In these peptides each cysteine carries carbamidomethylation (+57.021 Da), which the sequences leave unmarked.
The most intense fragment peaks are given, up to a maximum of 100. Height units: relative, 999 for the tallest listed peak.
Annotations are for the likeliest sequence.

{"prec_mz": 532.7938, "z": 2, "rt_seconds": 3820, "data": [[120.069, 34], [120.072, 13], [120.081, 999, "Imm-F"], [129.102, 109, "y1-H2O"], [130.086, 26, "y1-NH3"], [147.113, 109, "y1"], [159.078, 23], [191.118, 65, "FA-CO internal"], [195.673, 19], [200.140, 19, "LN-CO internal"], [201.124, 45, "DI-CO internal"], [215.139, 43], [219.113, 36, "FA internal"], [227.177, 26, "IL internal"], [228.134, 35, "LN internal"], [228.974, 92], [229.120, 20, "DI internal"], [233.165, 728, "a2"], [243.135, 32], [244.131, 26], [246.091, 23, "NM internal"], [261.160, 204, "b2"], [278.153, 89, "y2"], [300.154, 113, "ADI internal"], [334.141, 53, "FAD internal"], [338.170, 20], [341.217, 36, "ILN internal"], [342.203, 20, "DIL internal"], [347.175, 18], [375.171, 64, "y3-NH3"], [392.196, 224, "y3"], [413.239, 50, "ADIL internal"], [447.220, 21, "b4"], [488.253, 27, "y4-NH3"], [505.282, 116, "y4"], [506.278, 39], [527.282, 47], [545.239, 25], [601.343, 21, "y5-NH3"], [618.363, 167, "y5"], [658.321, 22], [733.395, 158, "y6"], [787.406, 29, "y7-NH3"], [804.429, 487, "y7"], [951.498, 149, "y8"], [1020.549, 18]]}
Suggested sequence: LFADILNMK (99%)
Elemental formula: C49H81N11O13S; Calculated mass: 1063.5736 Da; Matched intensity: 90%; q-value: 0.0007; Measured neutral mass: 1063.573 Da

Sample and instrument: Conditions of this sample: organism: Metallosphaera javensis and Candidatus Micrarchaeota ARM-1; material: whole cells; treatment: co-culture with symbiont ARM-1. Protease: trypsin. Fragmentation: HCD; instrument: Orbitrap Exploris 480.